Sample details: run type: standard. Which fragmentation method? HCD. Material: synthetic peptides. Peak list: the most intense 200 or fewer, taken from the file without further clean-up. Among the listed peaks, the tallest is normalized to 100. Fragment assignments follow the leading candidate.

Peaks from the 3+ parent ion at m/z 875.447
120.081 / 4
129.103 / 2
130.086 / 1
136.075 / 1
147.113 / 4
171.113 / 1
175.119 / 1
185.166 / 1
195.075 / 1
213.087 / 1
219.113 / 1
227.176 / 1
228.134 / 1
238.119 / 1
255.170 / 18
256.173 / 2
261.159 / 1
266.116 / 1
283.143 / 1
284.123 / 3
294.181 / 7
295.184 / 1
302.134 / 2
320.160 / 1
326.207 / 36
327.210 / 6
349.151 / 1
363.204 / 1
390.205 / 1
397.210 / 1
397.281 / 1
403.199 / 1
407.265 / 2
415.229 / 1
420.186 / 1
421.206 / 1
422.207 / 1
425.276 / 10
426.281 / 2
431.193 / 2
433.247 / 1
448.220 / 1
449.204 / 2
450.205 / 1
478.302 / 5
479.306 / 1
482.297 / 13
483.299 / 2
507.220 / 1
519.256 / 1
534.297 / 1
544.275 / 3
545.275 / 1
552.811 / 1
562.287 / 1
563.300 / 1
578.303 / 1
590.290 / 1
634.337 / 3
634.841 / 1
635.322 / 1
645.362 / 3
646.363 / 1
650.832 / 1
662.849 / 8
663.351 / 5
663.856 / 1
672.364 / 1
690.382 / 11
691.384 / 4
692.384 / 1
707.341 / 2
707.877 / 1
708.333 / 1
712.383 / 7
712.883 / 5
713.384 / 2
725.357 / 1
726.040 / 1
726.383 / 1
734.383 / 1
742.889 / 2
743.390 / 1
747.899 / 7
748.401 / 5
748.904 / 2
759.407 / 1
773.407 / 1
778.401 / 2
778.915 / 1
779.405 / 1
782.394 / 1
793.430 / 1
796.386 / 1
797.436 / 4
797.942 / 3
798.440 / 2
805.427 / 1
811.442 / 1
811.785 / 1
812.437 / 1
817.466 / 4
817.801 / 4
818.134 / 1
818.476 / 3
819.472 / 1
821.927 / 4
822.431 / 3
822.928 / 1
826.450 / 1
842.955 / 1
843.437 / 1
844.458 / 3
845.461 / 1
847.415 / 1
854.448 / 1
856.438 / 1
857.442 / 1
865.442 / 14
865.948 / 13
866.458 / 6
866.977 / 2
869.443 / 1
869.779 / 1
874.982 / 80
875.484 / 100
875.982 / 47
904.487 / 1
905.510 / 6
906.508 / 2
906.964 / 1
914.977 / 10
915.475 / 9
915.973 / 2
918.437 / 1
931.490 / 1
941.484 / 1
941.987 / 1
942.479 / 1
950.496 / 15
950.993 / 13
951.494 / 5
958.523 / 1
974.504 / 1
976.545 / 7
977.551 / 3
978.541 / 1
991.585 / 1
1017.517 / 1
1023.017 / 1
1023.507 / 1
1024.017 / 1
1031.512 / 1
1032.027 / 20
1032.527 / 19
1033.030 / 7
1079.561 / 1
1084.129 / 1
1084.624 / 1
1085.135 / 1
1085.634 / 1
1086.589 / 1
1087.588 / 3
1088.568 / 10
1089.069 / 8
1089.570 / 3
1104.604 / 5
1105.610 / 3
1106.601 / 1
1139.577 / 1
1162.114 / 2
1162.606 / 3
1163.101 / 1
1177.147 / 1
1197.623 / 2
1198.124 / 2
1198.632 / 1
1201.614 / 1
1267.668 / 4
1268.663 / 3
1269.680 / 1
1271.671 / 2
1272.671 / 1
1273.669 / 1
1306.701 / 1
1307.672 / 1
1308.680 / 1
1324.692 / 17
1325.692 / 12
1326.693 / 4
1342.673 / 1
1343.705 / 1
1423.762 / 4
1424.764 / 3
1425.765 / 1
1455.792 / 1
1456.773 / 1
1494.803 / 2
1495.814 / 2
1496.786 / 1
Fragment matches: y1 +R 175.12; y4 +SAG 390.21; y12 2+ 650.83; y14 2+ +AL 742.89; y16 2+ +SA 821.93; y17 2+ +S 865.44; y18 2+ +V 914.98; y19 2+ +A 950.50; y20 2+ +Y 1032.03; y21 2+ +L 1088.57; y22 2+ +F 1162.11; y23 2+ +A 1197.62; b3 +ETA 302.13; b4 +F 449.20; b5 +L 562.29; b6 +Y 725.36; b7 +A 796.39; b13 1324.69; y14-NH3 2+ 734.38; y17-H2O 2+ 856.44; y19-H2O 2+ 941.48; y19-NH3 2+ 941.99; y20-H2O 2+ 1023.02; y20-NH3 2+ 1023.51; y21-H2O 2+ 1079.56; b2-H2O 213.09; b3-H2O 284.12; b4-H2O 431.19; b5-H2O 544.28; b6-H2O 707.34; a4 421.21; a5 534.30; p-H2O 3+ 869.44; internal-TAF 320.16; internal-TAFL 433.25; Imm-F 120.08; Imm-Y 136.08; a4 isotope 422.21; b4 isotope 450.21; b5-H2O isotope 545.28; y14 2+ isotope 743.39; y16 2+ isotope 822.43; y16 2+ 2nd isotope 822.93; y17 2+ isotope 865.95; p-H2O 3+ isotope 869.78; y18 2+ isotope 915.48; y18 2+ 2nd isotope 915.97; y19 2+ isotope 950.99; y19 2+ 2nd isotope 951.49; y20-NH3 2+ isotope 1024.02; y20 2+ isotope 1032.53; y20 2+ 2nd isotope 1033.03; y21 2+ isotope 1089.07; y21 2+ 2nd isotope 1089.57; y22 2+ isotope 1162.61; y22 2+ 2nd isotope 1163.10; y23 2+ isotope 1198.12; y23 2+ 2nd isotope 1198.63; b13 isotope 1325.69; b13 2nd isotope 1326.69
Peptide: ETAFLYAVSSAALTHTLARAC(+57.02)SAGR (confidence 90%)
PTMs: carbamidomethylation on C21 | Bonds covered: 12 of 24 | Observed mass: 2623.319 Da | Stretches of unproven order: E1-T2, S10-A11, A12-L13, T14-C21, S22-G24